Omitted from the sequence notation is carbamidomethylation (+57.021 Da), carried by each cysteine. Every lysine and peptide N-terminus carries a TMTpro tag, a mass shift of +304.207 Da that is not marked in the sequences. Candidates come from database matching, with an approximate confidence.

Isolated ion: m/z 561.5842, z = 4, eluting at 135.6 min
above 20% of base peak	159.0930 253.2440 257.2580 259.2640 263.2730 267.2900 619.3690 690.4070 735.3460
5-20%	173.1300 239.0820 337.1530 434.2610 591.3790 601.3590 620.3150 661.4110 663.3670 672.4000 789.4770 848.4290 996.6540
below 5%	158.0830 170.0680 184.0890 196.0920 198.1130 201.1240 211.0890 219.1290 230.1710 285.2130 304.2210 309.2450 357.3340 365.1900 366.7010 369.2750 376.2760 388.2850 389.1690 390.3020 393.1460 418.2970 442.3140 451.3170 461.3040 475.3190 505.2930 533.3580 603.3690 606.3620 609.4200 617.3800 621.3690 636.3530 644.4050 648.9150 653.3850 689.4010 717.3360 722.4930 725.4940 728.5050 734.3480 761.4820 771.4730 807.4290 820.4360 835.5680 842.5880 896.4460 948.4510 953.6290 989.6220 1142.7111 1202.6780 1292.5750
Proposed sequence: EADDIVNWLKK
Certainty: 0.90
Molecular formula: C84[13C]21H170N18[15N]6O28 | Precursor error: -2.9 ppm | Bonds covered: 7 of 10 | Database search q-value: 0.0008 | Measured neutral mass: 2242.308 Da
Peak annotations: {"735.3460": "b4", "159.0930": "imm(W)", "620.3150": "b3", "848.4290": "b5", "451.3170": "y1", "505.2930": "b2", "820.4360": "a5", "442.3140": "y2(2+)", "648.9150": "y5(2+)", "717.3360": "b4-H2O"}

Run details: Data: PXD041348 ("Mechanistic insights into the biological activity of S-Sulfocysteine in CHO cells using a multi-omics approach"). Biological source: Cricetulus griseus. Recorded for this sample: run type: fraction series; strain: CHO-K1 GS; material: cells; extract: tryptic peptides, high pH reversed-phase fraction; fraction: fraction 3. Cleaved with trypsin. Acquisition was done on timsTOF Pro.